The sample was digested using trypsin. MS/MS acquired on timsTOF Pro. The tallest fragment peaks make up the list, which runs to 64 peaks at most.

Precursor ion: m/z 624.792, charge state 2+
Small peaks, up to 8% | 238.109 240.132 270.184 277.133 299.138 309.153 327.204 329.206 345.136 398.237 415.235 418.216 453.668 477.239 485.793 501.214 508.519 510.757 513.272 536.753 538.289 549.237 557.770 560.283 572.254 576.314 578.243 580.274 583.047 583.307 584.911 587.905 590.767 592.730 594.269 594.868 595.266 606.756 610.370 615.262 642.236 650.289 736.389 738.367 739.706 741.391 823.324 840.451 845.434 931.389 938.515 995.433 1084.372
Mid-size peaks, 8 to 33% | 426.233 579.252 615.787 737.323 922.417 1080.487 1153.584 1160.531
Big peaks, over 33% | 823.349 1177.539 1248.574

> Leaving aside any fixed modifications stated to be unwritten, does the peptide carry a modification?
Yes, the following: carbamidomethylation on C9.

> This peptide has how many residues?
Peptide length = 12 residues.

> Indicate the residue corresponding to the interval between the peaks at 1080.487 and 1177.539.
Between the peaks lies a gap of 97.052, matching proline (P), for which the residue mass is 97.053.

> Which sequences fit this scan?
APGTVSSAC[Carbamidomethyl]GWR
Certainty: high
Not ruled out: -

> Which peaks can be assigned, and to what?
precursor: 1248.574
y(11): 1177.539
y(7): 823.349
y(8): 922.417
b(5): 426.233
y(10): 1080.487
precursor-H2O^2+: 615.787
y(3): 418.216
y(4): 578.243
a(5): 398.237
b(4)-H2O: 309.153

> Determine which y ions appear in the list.
y3, y4, y7, y8, y10 and y11.

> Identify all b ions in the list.
b5.